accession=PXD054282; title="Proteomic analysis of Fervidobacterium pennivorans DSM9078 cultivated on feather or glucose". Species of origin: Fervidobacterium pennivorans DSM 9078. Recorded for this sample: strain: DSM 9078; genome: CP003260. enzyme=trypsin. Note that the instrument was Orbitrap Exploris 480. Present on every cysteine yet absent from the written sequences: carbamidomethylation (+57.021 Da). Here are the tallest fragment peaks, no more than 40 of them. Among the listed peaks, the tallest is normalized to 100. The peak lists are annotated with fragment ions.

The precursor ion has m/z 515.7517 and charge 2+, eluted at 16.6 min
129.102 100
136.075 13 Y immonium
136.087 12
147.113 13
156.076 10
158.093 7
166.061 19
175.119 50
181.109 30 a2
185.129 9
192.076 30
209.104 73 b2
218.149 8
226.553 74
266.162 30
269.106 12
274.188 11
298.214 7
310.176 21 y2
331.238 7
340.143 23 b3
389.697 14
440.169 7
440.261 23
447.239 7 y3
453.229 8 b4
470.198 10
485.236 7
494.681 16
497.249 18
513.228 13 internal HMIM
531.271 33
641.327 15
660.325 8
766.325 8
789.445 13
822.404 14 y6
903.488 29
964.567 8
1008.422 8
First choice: AHMIMHKY 98%
Mods: none; Molecular formula: C46H71N13O10S2; Calculated mass: 1029.4888 Da; Precursor mass error: +0.0 ppm; Source protein: 3-oxoacyl-(Acyl-carrier-protein) synthase III (Ferpe_0636, H9UB72); Residues: 273-280; Residues whose order the peaks leave open: A1-H2, K7-Y8